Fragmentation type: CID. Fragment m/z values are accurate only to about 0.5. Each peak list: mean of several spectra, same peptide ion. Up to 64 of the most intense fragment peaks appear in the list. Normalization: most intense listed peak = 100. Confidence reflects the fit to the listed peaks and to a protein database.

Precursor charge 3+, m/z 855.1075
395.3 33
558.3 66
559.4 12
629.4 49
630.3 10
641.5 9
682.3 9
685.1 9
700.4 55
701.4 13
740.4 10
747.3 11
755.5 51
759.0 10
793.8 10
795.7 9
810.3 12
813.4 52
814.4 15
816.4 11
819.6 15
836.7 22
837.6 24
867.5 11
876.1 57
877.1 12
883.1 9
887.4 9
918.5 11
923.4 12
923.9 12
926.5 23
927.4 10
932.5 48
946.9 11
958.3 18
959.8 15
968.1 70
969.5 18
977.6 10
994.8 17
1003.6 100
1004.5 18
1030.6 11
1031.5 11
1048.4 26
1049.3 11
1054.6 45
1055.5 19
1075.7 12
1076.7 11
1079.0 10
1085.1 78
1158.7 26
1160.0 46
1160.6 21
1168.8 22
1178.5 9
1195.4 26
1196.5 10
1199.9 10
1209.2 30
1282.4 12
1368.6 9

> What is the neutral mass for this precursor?
It is 2562.301 Da, since (m/z − 1.00728) × 3 gives that value.

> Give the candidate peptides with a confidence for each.
VQYLNEETAFSNIQLIAAYFTK (prob. 99%)

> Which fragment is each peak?
395.3,y3
558.3,y4
629.4,y5
700.4,y6
813.4,y7
926.5,y8
1054.6,y9
641.5,y11++
1368.6,y12
685.1,y12++
793.8,y14++
1168.8,y20++
747.3,b6
977.6,b8
1048.4,b9
1195.4,b10
1282.4,b11
755.5,b13++
819.6,b14++
876.1,b15++
932.5,b16++
968.1,b17++
1003.6,b18++
1085.1,b19++
1158.7,b20++
1209.2,b21++
682.3,y6-H2O
1178.5,b10-NH3
1030.6,y18++ or b9-H2O
559.4,y4 isotope
630.3,y5 isotope
701.4,y6 isotope
814.4,y7 isotope
927.4,y8 isotope
1049.3,b9 isotope
1055.5,y9 isotope
1196.5,b10 isotope

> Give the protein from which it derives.
Heat shock protein homolog pss1 (pss1, O59838), residues 107 to 128.

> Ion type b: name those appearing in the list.
b6, b8, b9, b10, b11, b13, b14, b15, b16, b17, b18, b19, b20 and b21.

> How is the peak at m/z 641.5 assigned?
The peak at m/z 641.5 belongs to y11++, i.e. the last 11 residues (NIQLIAAYFTK), charge 2+.